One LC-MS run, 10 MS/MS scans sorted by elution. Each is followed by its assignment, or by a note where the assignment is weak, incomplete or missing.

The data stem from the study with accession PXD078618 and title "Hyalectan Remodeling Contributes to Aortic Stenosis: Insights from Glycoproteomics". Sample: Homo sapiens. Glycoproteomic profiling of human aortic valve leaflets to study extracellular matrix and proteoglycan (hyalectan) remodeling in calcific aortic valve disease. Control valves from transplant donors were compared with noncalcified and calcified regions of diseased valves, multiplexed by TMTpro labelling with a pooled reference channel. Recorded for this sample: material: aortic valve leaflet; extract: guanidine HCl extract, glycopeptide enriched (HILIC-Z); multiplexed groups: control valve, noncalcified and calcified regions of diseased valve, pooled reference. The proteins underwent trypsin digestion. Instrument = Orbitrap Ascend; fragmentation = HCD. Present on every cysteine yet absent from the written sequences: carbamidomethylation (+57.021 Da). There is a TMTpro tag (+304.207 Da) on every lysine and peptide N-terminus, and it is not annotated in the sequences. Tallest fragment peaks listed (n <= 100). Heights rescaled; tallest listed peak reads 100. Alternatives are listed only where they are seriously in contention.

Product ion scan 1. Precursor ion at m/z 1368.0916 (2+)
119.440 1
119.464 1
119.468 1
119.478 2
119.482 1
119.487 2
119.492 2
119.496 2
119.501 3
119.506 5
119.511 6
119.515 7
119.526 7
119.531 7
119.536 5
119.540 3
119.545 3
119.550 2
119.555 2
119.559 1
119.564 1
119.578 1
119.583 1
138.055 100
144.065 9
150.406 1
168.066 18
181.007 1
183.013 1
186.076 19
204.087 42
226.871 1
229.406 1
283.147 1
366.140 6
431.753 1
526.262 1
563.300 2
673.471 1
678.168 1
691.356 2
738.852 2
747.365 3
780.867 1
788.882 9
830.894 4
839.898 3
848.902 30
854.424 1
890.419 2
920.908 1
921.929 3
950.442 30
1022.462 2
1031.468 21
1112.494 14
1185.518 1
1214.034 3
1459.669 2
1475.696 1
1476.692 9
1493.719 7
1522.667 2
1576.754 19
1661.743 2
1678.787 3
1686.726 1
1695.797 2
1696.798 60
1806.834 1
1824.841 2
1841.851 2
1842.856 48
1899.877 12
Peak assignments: 526.262: y4; 563.300: b2 +EE; 691.356: b3 +Q; 854.424: b4 +Y; 950.442: b5-H2O; 138.055: HexNAc fragment; 144.065: HexNAc fragment; 168.066: HexNAc-2H2O; 186.076: HexNAc-H2O; 204.087: HexNAc; 366.140: HexHexNAc; 747.365: Y0²⁺; 848.902: Y1²⁺; 921.929: Y1+Fuc²⁺; 1031.468: Y3²⁺; 1112.494: Y4²⁺; 1493.719: Y0; 1696.798: Y1; 1842.856: Y1+Fuc; 1899.877: Y2
Interpretation: EEQYN(HexNAc3Hex3Fuc1)STYR
Probability: 90%

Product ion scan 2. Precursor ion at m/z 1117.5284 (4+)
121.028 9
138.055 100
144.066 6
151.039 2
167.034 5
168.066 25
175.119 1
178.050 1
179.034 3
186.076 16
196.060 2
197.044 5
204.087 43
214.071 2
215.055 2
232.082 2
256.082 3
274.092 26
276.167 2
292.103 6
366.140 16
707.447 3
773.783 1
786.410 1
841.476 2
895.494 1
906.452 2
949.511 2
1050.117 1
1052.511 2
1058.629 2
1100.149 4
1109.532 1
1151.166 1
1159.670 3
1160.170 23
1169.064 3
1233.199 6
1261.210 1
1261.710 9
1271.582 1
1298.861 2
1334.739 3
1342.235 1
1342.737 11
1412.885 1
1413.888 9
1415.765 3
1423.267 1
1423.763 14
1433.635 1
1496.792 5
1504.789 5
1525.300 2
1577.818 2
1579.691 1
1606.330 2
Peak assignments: 175.119: y1 +R; 276.167: y2 +T; 1298.861: b3 +KKE; 1413.888: b4 +D; 707.447: b4²⁺; 138.055: HexNAc fragment; 144.066: HexNAc fragment; 168.066: HexNAc-2H2O; 186.076: HexNAc-H2O; 204.087: HexNAc; 274.092: NeuAc-H2O; 292.103: NeuAc; 366.140: HexHexNAc; 773.783: Y1³⁺; 841.476: Y2³⁺; 895.494: Y3³⁺; 949.511: Y4³⁺; 1058.629: Y0²⁺; 1160.170: Y1²⁺; 1233.199: Y1+Fuc²⁺; 1261.710: Y2²⁺; 1334.739: Y2+Fuc²⁺; 1342.737: Y3²⁺; 1423.763: Y4²⁺; 1504.789: Y5²⁺
Interpretation: KKEDALN(HexNAc4Hex5Fuc1NeuAc2)ETR
Probability: 90%

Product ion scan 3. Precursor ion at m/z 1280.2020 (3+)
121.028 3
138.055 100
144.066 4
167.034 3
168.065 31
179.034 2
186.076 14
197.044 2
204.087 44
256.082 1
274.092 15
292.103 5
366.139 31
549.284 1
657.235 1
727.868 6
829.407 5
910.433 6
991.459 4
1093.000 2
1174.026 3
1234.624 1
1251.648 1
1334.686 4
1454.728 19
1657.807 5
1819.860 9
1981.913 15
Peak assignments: none made
Interpretation: unassigned

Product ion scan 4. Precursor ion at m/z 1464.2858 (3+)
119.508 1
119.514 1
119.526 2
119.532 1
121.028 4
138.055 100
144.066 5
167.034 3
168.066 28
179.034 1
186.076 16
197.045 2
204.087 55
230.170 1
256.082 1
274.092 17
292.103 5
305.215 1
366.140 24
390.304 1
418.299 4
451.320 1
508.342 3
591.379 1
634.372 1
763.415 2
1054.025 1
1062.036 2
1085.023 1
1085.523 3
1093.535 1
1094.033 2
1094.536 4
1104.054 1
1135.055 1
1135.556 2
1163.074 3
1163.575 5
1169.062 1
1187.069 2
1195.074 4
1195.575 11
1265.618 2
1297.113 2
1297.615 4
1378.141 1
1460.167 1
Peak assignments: 451.320: y1 +K; 508.342: y2 +G; 418.299: b1 +I; 634.372: b3 +SE; 763.415: b4 +E; 591.379: y3-CH4SO; 390.304: a1; 138.055: HexNAc fragment; 144.066: HexNAc fragment; 168.066: HexNAc-2H2O; 186.076: HexNAc-H2O; 204.087: HexNAc; 274.092: NeuAc-H2O; 292.103: NeuAc; 366.140: HexHexNAc; 1093.535: Y0²⁺; 1195.074: Y1²⁺; 305.215: intact tag; 1094.033: Y0²⁺+i; 1094.536: Y0²⁺+2i
Interpretation: ISEEN(HexNAc4Hex5NeuAc2)ETTCYM(ox)GK
Probability: 90%

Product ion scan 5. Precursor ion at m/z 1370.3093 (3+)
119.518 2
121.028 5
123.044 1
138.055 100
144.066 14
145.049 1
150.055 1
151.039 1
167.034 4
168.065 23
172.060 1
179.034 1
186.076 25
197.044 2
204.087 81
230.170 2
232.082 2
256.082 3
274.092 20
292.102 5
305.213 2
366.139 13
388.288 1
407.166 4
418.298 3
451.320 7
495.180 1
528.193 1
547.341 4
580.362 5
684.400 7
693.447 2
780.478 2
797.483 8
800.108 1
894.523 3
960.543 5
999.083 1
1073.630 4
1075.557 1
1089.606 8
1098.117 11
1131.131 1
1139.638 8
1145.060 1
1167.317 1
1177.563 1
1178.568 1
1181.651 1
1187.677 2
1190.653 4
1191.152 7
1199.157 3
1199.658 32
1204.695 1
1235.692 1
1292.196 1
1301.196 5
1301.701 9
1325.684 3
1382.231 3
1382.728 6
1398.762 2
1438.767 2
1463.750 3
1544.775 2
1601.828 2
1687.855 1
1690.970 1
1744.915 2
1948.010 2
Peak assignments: 451.320: y1 +K; 580.362: y2 +E; 693.447: y3 +I; 780.478: y4 +S; 894.523: y5 +N; 1235.692: y8 +LNN; 1398.762: y9 +Y; 418.298: b1 +L; 547.341: b2 +E; 684.400: b3 +H; 797.483: b4 +L; 960.543: b5 +Y; 1073.630: b6 +L; 1187.677: b7 +N; 1744.915: b12; 138.055: HexNAc fragment; 144.066: HexNAc fragment; 168.065: HexNAc-2H2O; 186.076: HexNAc-H2O; 204.087: HexNAc; 274.092: NeuAc-H2O; 292.102: NeuAc; 366.139: HexHexNAc; 528.193: Hex2HexNAc; 800.108: Y1³⁺; 1098.117: Y0²⁺; 1199.658: Y1²⁺; 1301.196: Y2²⁺; 1382.231: Y3²⁺; 305.213: intact tag; 1301.701: Y2²⁺+i; 1382.728: Y3²⁺+i
Interpretation: LEHLYLNN(HexNAc4Hex5NeuAc1)NSIEK
Probability: 90%

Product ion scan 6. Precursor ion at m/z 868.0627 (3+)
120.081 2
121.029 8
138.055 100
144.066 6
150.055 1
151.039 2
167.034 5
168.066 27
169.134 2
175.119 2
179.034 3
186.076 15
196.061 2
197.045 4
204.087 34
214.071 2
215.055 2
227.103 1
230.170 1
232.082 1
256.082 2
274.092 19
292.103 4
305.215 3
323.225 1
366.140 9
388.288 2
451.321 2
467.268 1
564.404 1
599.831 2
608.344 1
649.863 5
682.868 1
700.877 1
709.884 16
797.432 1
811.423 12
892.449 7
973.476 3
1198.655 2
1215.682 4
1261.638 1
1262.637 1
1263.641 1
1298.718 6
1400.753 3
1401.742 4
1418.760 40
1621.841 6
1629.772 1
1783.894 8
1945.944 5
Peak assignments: 175.119: y1 +R; 797.432: y7; 138.055: HexNAc fragment; 144.066: HexNAc fragment; 168.066: HexNAc-2H2O; 186.076: HexNAc-H2O; 204.087: HexNAc; 274.092: NeuAc-H2O; 292.103: NeuAc; 366.140: HexHexNAc; 608.344: Y0²⁺; 709.884: Y1²⁺; 811.423: Y2²⁺; 892.449: Y3²⁺; 973.476: Y4²⁺; 1215.682: Y0; 1418.760: Y1; 1621.841: Y2; 1783.894: Y3; 1945.944: Y4; 120.081: imm F; 305.215: intact tag
Interpretation: N(HexNAc3Hex3NeuAc1)GSLFAFR
Probability: 90%

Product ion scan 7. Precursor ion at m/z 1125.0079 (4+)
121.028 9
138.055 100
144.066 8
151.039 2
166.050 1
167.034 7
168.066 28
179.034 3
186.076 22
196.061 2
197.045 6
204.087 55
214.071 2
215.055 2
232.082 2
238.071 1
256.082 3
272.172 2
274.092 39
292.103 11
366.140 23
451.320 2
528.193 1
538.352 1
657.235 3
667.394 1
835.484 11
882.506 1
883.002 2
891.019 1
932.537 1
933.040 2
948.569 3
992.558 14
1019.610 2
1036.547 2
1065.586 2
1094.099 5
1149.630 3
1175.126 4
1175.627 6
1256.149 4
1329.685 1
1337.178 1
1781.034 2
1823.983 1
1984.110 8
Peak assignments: 451.320: y1 +K; 538.352: y2 +S; 667.394: y3 +E; 835.484: y5 +PA; 948.569: y6 +L; 1019.610: y7 +A; 138.055: HexNAc fragment; 144.066: HexNAc fragment; 168.066: HexNAc-2H2O; 186.076: HexNAc-H2O; 204.087: HexNAc; 274.092: NeuAc-H2O; 292.103: NeuAc; 366.140: HexHexNAc; 528.193: Hex2HexNAc; 657.235: HexHexNAcNeuAc; 891.019: Y0²⁺; 992.558: Y1²⁺; 1065.586: Y1+Fuc²⁺; 1094.099: Y2²⁺; 1175.126: Y3²⁺; 1256.149: Y4²⁺; 1337.178: Y5²⁺; 1781.034: Y0; 1984.110: Y1; 1175.627: Y3²⁺+i
Interpretation: N(HexNAc5Hex6Fuc1NeuAc2)ETLALPAESK
Probability: 90%

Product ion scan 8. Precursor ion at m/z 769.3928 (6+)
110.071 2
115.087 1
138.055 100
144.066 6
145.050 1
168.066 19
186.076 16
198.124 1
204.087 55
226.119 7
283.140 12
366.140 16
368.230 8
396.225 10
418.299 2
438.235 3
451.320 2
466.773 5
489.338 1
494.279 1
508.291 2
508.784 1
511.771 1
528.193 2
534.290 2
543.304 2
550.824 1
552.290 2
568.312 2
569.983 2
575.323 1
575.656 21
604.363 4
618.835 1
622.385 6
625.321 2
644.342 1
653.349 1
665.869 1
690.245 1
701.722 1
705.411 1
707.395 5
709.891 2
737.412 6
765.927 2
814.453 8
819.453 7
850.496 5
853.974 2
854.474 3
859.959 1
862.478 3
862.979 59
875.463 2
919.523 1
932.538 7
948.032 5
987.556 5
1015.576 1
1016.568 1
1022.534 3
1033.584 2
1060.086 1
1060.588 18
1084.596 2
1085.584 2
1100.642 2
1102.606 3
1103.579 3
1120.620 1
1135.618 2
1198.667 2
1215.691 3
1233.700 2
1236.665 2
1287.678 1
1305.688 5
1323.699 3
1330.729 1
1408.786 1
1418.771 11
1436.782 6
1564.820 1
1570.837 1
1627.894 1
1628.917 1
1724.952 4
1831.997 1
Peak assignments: none made
Interpretation: no confident match

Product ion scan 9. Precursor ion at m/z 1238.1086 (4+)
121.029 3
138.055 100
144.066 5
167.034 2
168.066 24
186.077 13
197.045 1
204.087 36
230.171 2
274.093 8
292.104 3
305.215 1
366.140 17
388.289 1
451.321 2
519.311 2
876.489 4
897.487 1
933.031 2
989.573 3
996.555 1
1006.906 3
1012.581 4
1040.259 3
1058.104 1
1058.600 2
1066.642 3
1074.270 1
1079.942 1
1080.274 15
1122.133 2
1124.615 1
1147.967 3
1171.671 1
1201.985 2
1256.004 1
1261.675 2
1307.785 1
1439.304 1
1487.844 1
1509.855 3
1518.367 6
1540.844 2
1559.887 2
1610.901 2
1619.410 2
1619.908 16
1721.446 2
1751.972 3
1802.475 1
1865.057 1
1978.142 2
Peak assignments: 451.321: y1 +K; 1058.600: y6; 1171.671: y7 +L; 519.311: b2 +VD; 1066.642: b4 +KD; 1307.785: b6 +LQ; 1751.972: b10; 876.489: b10²⁺; 1865.057: b11 +I; 933.031: b11²⁺; 1978.142: b12 +L; 989.573: b12²⁺; 1058.104: b13²⁺ +H; 1122.133: b14²⁺ +Q; 1619.908: b9-NH3; 138.055: HexNAc fragment; 144.066: HexNAc fragment; 168.066: HexNAc-2H2O; 186.077: HexNAc-H2O; 204.087: HexNAc; 274.093: NeuAc-H2O; 292.104: NeuAc; 366.140: HexHexNAc; 1012.581: Y0³⁺; 1080.274: Y1³⁺; 1147.967: Y2³⁺; 1201.985: Y3³⁺; 1256.004: Y4³⁺; 1518.367: Y0²⁺; 1721.446: Y2²⁺; 1802.475: Y3²⁺; 305.215: intact tag
Interpretation: VDKDLQSLEDILHQVEN(HexNAc4Hex5NeuAc1)K
Probability: 90%

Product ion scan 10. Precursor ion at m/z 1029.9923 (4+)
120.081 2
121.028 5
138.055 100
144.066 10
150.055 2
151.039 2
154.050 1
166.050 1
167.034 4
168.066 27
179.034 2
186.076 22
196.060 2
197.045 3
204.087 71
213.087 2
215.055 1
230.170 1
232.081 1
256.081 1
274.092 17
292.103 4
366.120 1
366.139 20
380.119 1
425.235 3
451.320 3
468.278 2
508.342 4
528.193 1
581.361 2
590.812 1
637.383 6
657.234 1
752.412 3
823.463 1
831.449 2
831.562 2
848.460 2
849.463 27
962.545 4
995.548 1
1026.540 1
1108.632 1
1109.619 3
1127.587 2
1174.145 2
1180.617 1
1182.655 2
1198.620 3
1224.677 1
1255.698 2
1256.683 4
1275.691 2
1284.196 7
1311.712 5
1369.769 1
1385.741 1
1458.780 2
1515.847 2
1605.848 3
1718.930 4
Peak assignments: 451.320: y1 +K; 508.342: y2 +G; 637.383: y3 +E; 849.463: y5 +PD; 425.235: y5²⁺; 962.545: y6 +L; 1109.619: y7 +F; 1256.683: y8 +F; 1369.769: y9 +I; 468.278: b1 +Y; 581.361: b2 +L; 823.463: b5 +GNA; 995.548: b7 +TA; 1108.632: b8 +I; 1255.698: b9 +F; 1515.847: b11 +FL; 831.449: y5-H2O; 1385.741: b10-NH3; 138.055: HexNAc fragment; 144.066: HexNAc fragment; 168.066: HexNAc-2H2O; 186.076: HexNAc-H2O; 204.087: HexNAc; 274.092: NeuAc-H2O; 292.103: NeuAc; 366.139: HexHexNAc; 528.193: Hex2HexNAc; 657.234: HexHexNAcNeuAc; 1182.655: Y0²⁺; 1284.196: Y1²⁺; 213.087: internal PD; 120.081: imm F
Interpretation: YLGN(HexNAc4Hex4NeuAc1)ATAIFFLPDEGK with an M+1 precursor
Probability: 90%